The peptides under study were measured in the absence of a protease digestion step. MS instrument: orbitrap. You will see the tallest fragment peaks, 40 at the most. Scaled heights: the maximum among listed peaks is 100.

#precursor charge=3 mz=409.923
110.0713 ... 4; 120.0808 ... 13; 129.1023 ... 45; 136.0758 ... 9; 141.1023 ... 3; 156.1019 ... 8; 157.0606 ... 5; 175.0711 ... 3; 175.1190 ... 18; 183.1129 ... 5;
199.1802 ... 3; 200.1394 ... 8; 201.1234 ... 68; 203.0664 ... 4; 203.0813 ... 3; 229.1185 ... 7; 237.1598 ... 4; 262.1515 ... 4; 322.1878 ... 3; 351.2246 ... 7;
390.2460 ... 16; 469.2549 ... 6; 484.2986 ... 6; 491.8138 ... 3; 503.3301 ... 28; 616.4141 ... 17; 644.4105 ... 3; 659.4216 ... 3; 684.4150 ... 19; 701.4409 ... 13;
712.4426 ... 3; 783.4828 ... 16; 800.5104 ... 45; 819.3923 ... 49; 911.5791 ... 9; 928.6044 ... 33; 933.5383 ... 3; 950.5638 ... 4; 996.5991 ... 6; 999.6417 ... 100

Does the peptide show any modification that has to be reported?
No, nothing to report.

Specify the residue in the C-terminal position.
R, arginine.

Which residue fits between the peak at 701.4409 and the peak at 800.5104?
A gap of 99.0695 fits valine (V), residue mass 99.0684.

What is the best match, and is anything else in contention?
DIAKVSIGRLR
ID confidence: confident, 99%

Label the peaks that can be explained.
175.1190 is y1, 701.4409 is y6, 351.2246 is y6^2, 800.5104 is y7, 928.6044 is y8, 999.6417 is y9, 229.1185 is b2, 484.2986 is y4-NH3, 684.4150 is y6-NH3, 783.4828 is y7-NH3, 911.5791 is y8-NH3, 491.8138 is y9-NH3^2, 201.1234 is a2, 200.1394 is internal AK